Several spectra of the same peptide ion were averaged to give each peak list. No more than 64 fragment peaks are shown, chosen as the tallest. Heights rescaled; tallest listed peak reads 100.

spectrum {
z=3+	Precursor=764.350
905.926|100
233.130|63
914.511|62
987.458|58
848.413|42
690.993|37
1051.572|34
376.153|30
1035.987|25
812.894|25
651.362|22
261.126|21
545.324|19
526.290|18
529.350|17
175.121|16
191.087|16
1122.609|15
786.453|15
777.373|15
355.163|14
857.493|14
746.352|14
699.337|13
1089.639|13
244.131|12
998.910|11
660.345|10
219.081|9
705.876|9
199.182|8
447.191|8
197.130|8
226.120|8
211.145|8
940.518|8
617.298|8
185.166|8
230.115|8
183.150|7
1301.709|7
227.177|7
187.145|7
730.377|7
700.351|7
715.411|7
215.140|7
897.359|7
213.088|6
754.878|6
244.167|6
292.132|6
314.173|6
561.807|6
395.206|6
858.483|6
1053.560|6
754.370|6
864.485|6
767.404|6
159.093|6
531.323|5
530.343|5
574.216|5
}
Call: MSPYDAACAGCVAHGAAADVLAAR (confidence 0.90)
Modifications: none
Cleavages seen: 9 of 23
Assigned peaks:
- y1, 175.121
- a2, 191.087
- b2, 219.081
- int. PYD, 376.153
- int. PYDA, 447.191
- y11 2+, 526.290
- y5, 529.350
- y12 2+, 561.807
- y7, 715.411
- y8, 786.453
- y9, 857.493
- y9 13C, 858.483
- y10, 914.511
- y11, 1051.572
- y12, 1122.609

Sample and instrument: The sample was prepared from Escherichia coli. Fragmentation method: HCD.